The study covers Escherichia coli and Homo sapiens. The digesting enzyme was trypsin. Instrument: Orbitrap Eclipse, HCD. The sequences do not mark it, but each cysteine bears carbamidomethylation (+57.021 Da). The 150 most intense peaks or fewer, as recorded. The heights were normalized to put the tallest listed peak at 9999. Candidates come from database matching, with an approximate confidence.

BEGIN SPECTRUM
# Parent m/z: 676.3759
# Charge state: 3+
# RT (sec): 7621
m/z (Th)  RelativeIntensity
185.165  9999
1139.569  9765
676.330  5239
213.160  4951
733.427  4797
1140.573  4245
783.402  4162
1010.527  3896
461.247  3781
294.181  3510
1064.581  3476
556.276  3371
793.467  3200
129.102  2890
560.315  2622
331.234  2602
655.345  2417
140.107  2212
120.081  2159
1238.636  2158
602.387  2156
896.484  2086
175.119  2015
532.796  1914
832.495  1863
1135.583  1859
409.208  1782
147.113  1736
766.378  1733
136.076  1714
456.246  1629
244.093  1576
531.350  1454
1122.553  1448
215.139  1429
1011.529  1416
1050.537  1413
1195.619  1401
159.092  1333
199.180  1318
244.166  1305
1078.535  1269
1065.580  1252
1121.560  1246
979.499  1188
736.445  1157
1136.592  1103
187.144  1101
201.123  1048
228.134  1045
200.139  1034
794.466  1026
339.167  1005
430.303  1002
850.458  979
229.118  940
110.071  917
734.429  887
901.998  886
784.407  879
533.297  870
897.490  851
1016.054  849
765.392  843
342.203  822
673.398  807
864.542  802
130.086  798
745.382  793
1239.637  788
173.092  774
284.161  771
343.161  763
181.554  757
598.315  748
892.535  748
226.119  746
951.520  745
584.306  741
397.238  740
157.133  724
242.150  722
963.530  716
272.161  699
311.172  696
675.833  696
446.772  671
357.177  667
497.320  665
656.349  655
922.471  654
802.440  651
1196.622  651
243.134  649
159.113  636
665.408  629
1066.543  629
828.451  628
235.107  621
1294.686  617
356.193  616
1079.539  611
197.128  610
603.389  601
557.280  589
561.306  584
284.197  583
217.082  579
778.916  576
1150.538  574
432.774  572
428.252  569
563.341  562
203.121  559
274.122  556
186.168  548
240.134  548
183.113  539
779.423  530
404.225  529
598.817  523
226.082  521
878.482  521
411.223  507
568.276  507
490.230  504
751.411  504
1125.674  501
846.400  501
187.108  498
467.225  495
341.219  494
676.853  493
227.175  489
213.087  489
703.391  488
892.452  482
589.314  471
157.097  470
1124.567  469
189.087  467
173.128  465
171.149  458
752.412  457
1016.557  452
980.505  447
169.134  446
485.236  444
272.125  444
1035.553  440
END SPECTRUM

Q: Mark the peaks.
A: 147.113 -> y1 +K, 331.234 -> y2 +K[Propionyl], 430.303 -> y3 +V, 531.350 -> y4 +T, 602.387 -> y5 +A, 733.427 -> y6 +M, 832.495 -> y7 +V, 963.530 -> y8 +M, 1135.583 -> y10 +GD, 228.134 -> b2 +LN, 497.320 -> b4 +RL, 665.408 -> b6 +PA, 736.445 -> b7 +A, 793.467 -> b8 +G, 397.238 -> b8²⁺, 892.535 -> b9 +V, 446.772 -> b9²⁺, 1064.581 -> b11 +GD, 532.796 -> b11²⁺, 1195.619 -> b12 +M, 598.315 -> b12²⁺, 1294.686 -> b13 +V, 129.102 -> y1-H2O, 130.086 -> y1-NH3, 589.314 -> b12-H2O²⁺, 200.139 -> a2, 864.542 -> a9, 240.134 -> internal PAA, 272.125 -> internal VGD, 272.161 -> internal ATV, 533.297 -> b11²⁺ iso1, 598.817 -> b12²⁺ iso1, 603.389 -> y5 iso1, 734.429 -> y6 iso1, 794.466 -> b8 iso1, 1065.580 -> b11 iso1, 1136.592 -> y10 iso1, 1196.622 -> b12 iso1

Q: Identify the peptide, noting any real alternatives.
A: LNRLPAAGVGDMVMATVK[Propionyl]K
Confidence: good, 90%

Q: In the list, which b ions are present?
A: b2, b4, b6, b7, b8, b9, b11, b12 and b13.

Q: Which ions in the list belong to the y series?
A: y1, y2, y3, y4, y5, y6, y7, y8 and y10.

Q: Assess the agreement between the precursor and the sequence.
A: Calc. m/z 676.3762, error -0.4 ppm.